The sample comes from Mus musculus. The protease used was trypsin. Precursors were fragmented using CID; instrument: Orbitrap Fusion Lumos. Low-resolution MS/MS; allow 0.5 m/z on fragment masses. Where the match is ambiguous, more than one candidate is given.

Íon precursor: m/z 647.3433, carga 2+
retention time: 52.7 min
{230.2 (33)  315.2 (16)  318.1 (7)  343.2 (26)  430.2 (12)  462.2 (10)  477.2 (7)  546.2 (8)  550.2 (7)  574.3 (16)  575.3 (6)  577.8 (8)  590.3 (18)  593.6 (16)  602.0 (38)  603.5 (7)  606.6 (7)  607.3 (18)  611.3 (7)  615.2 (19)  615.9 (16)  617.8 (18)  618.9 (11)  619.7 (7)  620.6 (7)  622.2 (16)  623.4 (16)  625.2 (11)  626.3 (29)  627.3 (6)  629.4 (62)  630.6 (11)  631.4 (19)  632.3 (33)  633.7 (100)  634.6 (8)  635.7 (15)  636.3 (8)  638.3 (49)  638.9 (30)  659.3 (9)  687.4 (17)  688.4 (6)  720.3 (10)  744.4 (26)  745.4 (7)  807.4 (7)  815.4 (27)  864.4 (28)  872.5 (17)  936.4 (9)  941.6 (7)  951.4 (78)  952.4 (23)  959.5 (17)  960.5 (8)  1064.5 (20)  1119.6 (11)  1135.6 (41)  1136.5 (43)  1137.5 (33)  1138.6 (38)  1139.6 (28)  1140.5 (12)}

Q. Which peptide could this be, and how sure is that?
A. (tmt)-LSGSLGAGSC(cam)R (almost certain)

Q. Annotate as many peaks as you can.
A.
315.2	a_1
318.1	y_2-NH3
343.2	b_1
430.2	b_2
462.2	y_4-NH3
546.2	a_4
550.2	y_5
574.3	b_4
575.3	b_4 iso1
607.3	y_6
638.3	p-H2O^2+
687.4	b_5
688.4	b_5 iso1
720.3	y_7
744.4	b_6
745.4	b_6 iso1
807.4	y_8
815.4	b_7
864.4	y_9
872.5	b_8
941.6	b_9-H2O
951.4	y_10
952.4	y_10 iso1
959.5	b_9
960.5	b_9 iso1
1119.6	b_10

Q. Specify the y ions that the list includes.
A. y5, y6, y7, y8, y9 and y10.

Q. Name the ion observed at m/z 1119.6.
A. The signal at m/z 1119.6 corresponds to b_10, namely the first 10 residues (LSGSLGAGSC), charge 1+.

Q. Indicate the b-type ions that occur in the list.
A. b1, b2, b4, b5, b6, b7, b8, b9 and b10.

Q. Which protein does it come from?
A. Keratin, type I cytoskeletal 17 (Krt17, Q9QWL7), residues 31 to 41.